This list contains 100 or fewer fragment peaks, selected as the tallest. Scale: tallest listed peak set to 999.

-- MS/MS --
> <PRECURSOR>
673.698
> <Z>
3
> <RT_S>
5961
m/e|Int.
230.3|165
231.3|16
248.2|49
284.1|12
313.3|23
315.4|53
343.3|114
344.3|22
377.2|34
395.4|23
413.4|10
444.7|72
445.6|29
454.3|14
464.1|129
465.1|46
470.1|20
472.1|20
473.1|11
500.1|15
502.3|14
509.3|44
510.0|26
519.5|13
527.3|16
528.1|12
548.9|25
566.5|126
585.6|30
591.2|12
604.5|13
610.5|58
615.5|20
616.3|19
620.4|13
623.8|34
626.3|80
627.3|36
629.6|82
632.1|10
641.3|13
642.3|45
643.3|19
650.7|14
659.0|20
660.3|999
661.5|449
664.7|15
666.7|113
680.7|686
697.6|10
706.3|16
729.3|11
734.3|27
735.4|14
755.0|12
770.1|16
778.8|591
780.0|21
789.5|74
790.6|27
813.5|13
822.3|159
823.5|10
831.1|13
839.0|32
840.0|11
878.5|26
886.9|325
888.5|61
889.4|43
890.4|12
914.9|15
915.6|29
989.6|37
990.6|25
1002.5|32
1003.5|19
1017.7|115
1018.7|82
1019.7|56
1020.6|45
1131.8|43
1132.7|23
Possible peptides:
#1 [TMT6plex]-IPADYVNK[TMT6plex]PVSEGGD - 99%
Modifications: a TMT 6/10/11-plex tag on the N-terminus and a TMT 6/10/11-plex tag on K8 | Elemental formula: C84[13C]8H145N19[15N]2O29 | Theoretical neutral mass: 2018.0726 Da | Share of listed intensity explained: 68% | Bonds covered: 9 of 14 | Species: Paratrimastix pyriformis | Termini: one end was not made by the enzyme | Order not shown by the fragments: P2-D4, P9-V10, G13-D15
Annotation: 660.3 -> y7; 680.7 -> b8^2; 778.8 -> b10^2; 886.9 -> b12^2; 822.3 -> b11^2; 464.1 -> y5; 566.5 -> y9^2; 1017.7 -> y8; 343.3 -> b1; 1018.7 -> y8 iso1; 626.3 -> b4; 789.5 -> b5; 888.5 -> b6; 315.4 -> a1; 248.2 -> y3; 465.1 -> y5 iso1; 642.3 -> y7-H2O; 509.3 -> y8^2; 889.4 -> b6 iso1; 1131.8 -> y9; 627.3 -> b4 iso1; 377.2 -> y4; 839.0 -> y14^2; 1002.5 -> b7; 1132.7 -> y9 iso1; 643.3 -> y7-H2O iso1; 1003.5 -> b7 iso1

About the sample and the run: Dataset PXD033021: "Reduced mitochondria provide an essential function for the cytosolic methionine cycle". organism=Paratrimastix pyriformis. Experimental condition: material: cells; tmt channels: differential centrifugation subcellular fractions (LOPIT). The protease used was trypsin. Tandem mass spectra were obtained on Orbitrap Fusion by means of CID fragmentation. Fragment tolerance: 0.5 m/z.